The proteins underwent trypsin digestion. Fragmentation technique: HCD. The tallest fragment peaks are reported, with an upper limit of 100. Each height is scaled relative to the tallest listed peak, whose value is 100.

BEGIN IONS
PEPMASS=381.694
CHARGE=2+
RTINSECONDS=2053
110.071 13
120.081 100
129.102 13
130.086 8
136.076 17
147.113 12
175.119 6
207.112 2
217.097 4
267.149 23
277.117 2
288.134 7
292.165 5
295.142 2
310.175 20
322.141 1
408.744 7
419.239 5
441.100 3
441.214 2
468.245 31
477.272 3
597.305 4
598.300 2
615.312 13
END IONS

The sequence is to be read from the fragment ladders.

Given a precursor m/z of 381.694 and a charge of 2+, the neutral mass equals 761.373 Da.

y series (read from the C-terminus; start 19.018, water plus a proton):
y1 147.113: +128.095 = K
y2 310.175: +163.062 = Y
y4 468.245: +158.070 = maybe A + S, or G + T; order not shown
y5 615.312: +147.067 = F
From: last y ion; to: whole peptide (MH+); difference: 147.07 = F

These steps get as far as FF[158.070]YK, leaving the gaps open.

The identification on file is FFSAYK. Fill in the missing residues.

SA weighs 158.069, for the gap of 158.070.
Whole peptide: calculated 761.375 Da, measured 761.373.

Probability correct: 0.95
Annotation: {"120.081": "imm F", "129.102": "y1-18", "130.086": "y1-17", "136.076": "imm Y", "147.113": "y1", "267.149": "a2", "292.165": "y2-18", "295.142": "b2", "310.175": "y2", "322.141": "internal SAY", "468.245": "y4", "597.305": "y5-18", "615.312": "y5"}